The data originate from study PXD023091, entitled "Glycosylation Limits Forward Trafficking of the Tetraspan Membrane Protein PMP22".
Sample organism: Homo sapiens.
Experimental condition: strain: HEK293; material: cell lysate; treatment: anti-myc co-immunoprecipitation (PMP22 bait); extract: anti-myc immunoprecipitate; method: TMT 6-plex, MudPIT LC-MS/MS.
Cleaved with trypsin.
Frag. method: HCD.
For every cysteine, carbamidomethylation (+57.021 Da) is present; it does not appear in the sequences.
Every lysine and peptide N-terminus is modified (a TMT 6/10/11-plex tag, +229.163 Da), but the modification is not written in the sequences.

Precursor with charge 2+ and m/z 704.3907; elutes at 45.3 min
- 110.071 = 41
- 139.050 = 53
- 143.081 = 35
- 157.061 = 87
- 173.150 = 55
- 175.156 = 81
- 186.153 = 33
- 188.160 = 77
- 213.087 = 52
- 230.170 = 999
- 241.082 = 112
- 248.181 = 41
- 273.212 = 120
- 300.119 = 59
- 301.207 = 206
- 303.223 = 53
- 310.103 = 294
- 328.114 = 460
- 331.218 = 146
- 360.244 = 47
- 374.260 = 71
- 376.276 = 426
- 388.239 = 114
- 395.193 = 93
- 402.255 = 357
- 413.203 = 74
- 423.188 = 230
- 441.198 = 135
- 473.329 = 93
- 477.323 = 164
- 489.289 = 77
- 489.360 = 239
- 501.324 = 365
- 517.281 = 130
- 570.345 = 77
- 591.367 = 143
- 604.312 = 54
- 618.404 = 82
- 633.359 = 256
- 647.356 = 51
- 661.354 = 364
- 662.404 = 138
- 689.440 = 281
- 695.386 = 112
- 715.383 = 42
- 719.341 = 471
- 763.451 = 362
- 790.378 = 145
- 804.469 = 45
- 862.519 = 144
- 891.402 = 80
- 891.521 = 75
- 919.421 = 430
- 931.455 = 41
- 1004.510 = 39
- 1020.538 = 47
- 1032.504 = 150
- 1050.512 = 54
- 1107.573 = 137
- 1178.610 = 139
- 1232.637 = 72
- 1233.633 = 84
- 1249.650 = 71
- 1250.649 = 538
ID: ASESDAEIK (confidence 0.99)
Modified residues: only the fixed ones; Calculated monoisotopic mass: 1406.7659 Da; Mass error: +0.7 ppm; Intensity explained: 42%; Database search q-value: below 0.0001; Observed mass: 1406.767 Da; Stretches of unproven order: none
Peak annotations: 230.170: whole tag, 273.212: a1, 301.207: b1, 360.244: a2, 376.276: y1, 388.239: b2, 489.289: a3, 489.360: y2, 517.281: b3, 604.312: b4, 618.404: y3, 689.440: y4, 695.386: prec-18^2, 719.341: b5, 790.378: b6, 804.469: y5, 919.421: b7, 1004.510: a8, 1020.538: y7, 1032.504: b8, 1107.573: y8